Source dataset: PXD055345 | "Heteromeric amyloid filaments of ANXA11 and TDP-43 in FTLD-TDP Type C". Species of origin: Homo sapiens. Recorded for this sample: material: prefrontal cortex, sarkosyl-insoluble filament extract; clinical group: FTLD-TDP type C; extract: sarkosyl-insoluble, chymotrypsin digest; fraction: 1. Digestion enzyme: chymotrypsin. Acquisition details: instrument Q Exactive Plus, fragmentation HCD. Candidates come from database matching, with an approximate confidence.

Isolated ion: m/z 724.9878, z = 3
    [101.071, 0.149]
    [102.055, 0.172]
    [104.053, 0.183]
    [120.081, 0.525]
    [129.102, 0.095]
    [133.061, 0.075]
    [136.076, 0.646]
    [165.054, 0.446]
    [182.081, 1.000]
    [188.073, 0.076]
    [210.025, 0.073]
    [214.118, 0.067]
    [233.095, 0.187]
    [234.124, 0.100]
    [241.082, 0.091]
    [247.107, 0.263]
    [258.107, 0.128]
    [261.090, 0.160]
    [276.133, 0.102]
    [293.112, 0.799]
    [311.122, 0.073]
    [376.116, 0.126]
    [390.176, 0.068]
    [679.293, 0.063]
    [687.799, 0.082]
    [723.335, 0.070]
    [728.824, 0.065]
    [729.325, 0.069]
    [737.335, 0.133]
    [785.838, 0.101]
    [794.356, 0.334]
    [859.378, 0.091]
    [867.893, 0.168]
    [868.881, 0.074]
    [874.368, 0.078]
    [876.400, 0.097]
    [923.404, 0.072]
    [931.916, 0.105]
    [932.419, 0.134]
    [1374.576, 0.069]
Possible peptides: {"MEDLDRNKDQEVNFQEY": "firm"}
Chemical formula: C91H137N25O35S
Monoisotopic mass: 2171.9430 Da
Precursor mass error: -0.6 ppm
Cleavages seen: 9 of 16
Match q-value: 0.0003
Organism: Homo sapiens
Measured neutral mass: 2171.942 Da
Fragment ions: y1 (182.081), y2 (311.122), b2 (261.090), b3 (376.116), b7 (874.368), b11 (1374.576), b11^2 (687.799), b12^2 (737.335), b13^2 (794.356), b14^2 (867.893), b15^2 (931.916), y2-H2O (293.112), b11-NH3^2 (679.293), b12-NH3^2 (728.824), b13-NH3^2 (785.838), b14-NH3^2 (859.378), b15-NH3^2 (923.404), a2 (233.095), internal-VN (214.118), internal-QE (258.107), internal-FQ (276.133), internal-NFQ (390.176), Q immonium (101.071), E immonium (102.055), M immonium (104.053), F immonium (120.081), Y immonium (136.076), b12-NH3^2 iso1 (729.325), b15^2 iso1 (932.419)